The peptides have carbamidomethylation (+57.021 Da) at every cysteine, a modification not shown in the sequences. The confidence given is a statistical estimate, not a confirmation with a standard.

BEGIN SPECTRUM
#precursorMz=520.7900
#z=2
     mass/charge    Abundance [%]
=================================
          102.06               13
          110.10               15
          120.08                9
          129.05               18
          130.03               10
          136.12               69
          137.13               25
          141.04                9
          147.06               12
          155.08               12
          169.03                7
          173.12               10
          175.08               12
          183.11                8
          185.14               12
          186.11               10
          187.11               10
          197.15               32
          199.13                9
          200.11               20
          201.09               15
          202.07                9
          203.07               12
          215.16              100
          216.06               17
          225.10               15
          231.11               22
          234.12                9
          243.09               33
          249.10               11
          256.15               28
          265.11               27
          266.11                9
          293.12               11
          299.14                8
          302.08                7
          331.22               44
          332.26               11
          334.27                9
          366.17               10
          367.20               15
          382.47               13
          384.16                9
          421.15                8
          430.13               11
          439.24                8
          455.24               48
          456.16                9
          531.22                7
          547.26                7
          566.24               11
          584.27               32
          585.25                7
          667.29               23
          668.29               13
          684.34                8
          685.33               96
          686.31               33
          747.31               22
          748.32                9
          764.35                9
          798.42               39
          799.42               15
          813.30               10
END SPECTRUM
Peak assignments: 155.08 -> y1 +K[Label:13C(6)15N(2)], 256.15 -> y2 +T, 384.16 -> y3 +Q, 455.24 -> y4 +A, 584.27 -> y5 +E, 685.33 -> y6 +T, 798.42 -> y7 +I, 243.09 -> b2 +EL, 366.17 -> y3-H2O, 367.20 -> y3-NH3, 566.24 -> y5-H2O, 667.29 -> y6-H2O, 225.10 -> b2-H2O, 439.24 -> b4-H2O, 102.06 -> a1, 215.16 -> a2, 456.16 -> y4 iso1, 585.25 -> y5 iso1, 686.31 -> y6 iso1, 799.42 -> y7 iso1
First choice: ELITEAQTK[Label:13C(6)15N(2)]
Probability: 0.99
Chemical formula: C38[13C]6H77N9[15N]2O17
Mass error: +1.3 ppm
Intensity explained: 47%
Bonds covered: 7 of 8
Protein: Nucleolar MIF4G domain-containing protein 1 (NOM1, Q5C9Z4)
Observed mass: 1039.565 Da
Order not fixed by the main ion series: E1-L2

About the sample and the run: The sample originates from Homo sapiens. These spectra were measured on Orbitrap Fusion. Fragment m/z values are accurate only to about 0.5.